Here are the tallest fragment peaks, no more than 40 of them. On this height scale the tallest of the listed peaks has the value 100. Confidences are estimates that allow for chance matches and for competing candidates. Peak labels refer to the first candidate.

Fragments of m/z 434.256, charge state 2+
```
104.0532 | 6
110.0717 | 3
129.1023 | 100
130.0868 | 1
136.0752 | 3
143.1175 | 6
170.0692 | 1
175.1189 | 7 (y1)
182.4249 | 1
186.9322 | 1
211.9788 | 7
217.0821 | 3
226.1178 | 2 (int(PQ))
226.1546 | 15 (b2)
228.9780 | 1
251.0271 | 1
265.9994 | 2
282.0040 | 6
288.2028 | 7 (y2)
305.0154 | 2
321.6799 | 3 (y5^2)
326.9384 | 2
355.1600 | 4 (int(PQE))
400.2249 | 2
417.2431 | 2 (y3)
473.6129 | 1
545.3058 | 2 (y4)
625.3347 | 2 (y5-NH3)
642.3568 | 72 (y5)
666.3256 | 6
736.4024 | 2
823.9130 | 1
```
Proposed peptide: PKPQEIR
Conf.: 0.99
Mods: none
Intensity explained: 42%
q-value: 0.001
From protein: ATP-dependent Clp protease ATP-binding subunit ClpX (clpX, P50866)
Residues: 62-68
Observed mass: 866.497 Da
Peptide ends: one end was not made by the enzyme
Order not shown by the fragments: P1-K2

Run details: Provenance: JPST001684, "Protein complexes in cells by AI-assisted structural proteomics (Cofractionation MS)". Species sampled: Bacillus subtilis subsp. subtilis str. 168. Protein cleavage by trypsin. Spectra were acquired on Q Exactive.